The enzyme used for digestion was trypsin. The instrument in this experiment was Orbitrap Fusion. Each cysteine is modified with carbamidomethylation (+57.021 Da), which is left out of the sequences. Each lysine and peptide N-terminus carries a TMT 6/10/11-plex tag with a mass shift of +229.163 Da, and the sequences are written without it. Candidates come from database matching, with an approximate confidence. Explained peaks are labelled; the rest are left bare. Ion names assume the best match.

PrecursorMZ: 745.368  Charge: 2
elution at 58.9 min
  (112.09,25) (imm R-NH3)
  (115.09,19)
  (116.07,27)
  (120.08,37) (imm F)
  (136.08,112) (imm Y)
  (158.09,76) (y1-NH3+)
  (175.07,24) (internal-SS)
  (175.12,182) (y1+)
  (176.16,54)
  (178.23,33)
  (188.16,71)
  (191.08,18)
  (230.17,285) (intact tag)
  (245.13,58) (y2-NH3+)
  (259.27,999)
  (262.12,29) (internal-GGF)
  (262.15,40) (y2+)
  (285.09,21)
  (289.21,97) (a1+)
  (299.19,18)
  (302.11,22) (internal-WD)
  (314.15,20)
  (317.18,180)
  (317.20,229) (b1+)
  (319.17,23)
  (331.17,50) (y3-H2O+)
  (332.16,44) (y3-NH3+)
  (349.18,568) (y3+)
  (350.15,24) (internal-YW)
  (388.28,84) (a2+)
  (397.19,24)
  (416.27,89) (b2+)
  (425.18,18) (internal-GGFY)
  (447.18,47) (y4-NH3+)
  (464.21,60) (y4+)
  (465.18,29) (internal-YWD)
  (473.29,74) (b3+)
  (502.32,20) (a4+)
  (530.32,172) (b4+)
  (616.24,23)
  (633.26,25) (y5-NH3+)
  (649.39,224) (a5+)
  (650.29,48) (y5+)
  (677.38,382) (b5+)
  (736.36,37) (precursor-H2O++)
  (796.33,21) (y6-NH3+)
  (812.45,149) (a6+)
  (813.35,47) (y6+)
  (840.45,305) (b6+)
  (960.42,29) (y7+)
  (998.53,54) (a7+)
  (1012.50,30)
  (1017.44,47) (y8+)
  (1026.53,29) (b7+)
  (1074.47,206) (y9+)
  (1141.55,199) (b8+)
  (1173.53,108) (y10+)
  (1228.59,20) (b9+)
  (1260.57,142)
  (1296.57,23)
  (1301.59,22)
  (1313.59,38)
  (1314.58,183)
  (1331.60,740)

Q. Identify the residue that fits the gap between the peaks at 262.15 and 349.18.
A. The spacing comes out at 87.03. That corresponds to serine (S), residue mass 87.03.

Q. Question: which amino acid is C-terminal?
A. Residue: arginine (R).

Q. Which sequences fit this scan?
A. SVGGFYWDSSR - 99%

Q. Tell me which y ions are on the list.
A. y1, y2, y3, y4, y5, y6, y7, y8, y9 and y10.

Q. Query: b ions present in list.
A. b1, b2, b3, b4, b5, b6, b7, b8 and b9.

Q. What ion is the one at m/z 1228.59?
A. The signal at m/z 1228.59 is annotated b9+: the first 9 residues (SVGGFYWDS), charge 1+.